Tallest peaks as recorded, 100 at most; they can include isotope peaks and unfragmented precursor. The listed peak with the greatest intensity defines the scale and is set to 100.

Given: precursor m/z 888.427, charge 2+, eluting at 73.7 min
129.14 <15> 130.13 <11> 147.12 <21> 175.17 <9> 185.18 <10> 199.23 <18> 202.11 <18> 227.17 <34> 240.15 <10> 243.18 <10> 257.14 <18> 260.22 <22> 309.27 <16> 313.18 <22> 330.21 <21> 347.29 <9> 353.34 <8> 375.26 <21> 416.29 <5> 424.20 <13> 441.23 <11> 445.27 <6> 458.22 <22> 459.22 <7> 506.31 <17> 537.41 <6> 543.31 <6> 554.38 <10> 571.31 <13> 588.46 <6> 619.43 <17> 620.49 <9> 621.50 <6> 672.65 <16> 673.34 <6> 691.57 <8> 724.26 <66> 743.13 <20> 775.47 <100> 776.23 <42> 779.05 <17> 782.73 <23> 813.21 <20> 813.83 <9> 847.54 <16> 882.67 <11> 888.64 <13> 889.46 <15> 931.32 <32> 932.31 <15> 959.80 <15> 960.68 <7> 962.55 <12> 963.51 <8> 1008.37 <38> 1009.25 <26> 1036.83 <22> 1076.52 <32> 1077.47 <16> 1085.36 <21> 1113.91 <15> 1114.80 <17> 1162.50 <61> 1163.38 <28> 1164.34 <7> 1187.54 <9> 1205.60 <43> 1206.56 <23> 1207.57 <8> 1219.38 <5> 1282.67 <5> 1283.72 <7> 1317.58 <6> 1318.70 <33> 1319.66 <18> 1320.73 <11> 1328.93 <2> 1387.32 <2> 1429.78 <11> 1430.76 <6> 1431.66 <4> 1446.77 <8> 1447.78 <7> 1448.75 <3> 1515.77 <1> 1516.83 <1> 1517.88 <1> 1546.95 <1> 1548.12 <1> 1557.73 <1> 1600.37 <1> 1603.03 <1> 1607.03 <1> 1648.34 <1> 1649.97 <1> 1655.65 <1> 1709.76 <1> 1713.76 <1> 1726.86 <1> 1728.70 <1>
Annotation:
ion	m/z
y1 +K	147.12
y2 +I	260.22
y3 +D	375.26
y4 +M	506.31
y5 +L	619.43
y7 +LN[+0.9840]	847.54
y7++	424.20
y8 +D	962.55
y9 +N	1076.52
y10 +E	1205.60
y11 +L	1318.70
y12 +Q	1446.77
y12++	724.26
b2 +SN	202.11
b3 +Q	330.21
b4 +Q	458.22
b5 +L	571.31
y1-H2O	129.14
y2-NH3	243.18
y10-H2O	1187.54
y12-NH3	1429.78
y13-NH3	1557.73
y13-H2O++	779.05
b2-NH3	185.18
b3-NH3	313.18
b4-NH3	441.23
b5-NH3	554.38
a5	543.31
b4 isotope	459.22
y5 isotope	620.49
y8 isotope	963.51
y9 isotope	1077.47
y10 isotope	1206.56
y11 isotope	1319.66
y12-NH3 isotope	1430.76
y12 isotope	1447.78
Suggested sequence: SNQQLENDLN[+0.9840]LMDIK (probable)
Monoisotopic mass: 1774.8407 Da; Cleavages seen: 12 of 14; Source protein: Ras GTPase-activating-like protein IQGAP1 (IQGAP1, P46940); Residues: 902-916; Order not fixed by the main ion series: S1-N2, L9-N10

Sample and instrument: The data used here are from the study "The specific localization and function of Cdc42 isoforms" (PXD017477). The material is from Homo sapiens. Digest: trypsin. Mass spectrometer Orbitrap Fusion, fragmentation HCD. MS2 resolution: low (0.5 m/z tolerance).